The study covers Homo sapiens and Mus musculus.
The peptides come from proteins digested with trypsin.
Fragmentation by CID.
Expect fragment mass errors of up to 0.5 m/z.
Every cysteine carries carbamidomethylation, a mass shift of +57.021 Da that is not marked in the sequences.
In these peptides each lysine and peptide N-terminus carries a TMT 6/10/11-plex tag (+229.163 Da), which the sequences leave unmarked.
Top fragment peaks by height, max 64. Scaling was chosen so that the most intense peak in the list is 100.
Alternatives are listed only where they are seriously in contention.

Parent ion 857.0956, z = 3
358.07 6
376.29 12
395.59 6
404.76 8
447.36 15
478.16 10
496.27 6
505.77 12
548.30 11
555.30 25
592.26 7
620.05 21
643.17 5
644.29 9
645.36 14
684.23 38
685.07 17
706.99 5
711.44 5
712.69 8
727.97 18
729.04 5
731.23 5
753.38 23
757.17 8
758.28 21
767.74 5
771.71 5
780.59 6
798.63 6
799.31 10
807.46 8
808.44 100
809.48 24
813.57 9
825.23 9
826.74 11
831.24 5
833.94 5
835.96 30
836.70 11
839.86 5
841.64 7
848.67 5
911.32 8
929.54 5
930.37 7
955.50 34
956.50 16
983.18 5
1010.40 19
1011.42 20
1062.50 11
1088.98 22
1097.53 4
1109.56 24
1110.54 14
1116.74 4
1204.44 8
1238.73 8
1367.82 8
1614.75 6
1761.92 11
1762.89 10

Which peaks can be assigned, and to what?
{"y1 +K": 376.29, "y2 +A": 447.36, "y3 +T": 548.30, "y4 +Y": 711.44, "y5 +P": 808.44, "y5(2+)": 404.76, "y6 +F": 955.50, "y6(2+)": 478.16, "y11(2+)": 780.59, "y17(2+)": 1088.98, "b3 +YAQ": 592.26, "b6 +DFG": 911.32, "b7 +V": 1010.40, "b7(2+)": 505.77, "b8 +V": 1109.56, "b8(2+)": 555.30, "b9 +E": 1238.73, "b9(2+)": 620.05, "b10(2+) +E": 684.23, "b11(2+) +S": 727.97, "b12 +C": 1614.75, "b14(2+) +FP": 930.37, "b15(2+) +Y": 1011.42, "b12-H2O(2+) or b12-NH3(2+)": 799.31, "y5 isotope": 809.48, "y6 isotope": 956.50, "b8 isotope": 1110.54}

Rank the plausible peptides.
YAQDFGVVEESCFPYTAK
Estimated confidence: 0.99

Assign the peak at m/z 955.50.
You are looking at y6 at m/z 955.50, which corresponds to the last 6 residues (FPYTAK), charge 1+.

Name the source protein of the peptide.
Dipeptidyl peptidase 1 (Ctsc, P97821, Mus musculus), residues 309 to 326.

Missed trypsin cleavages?
There are none.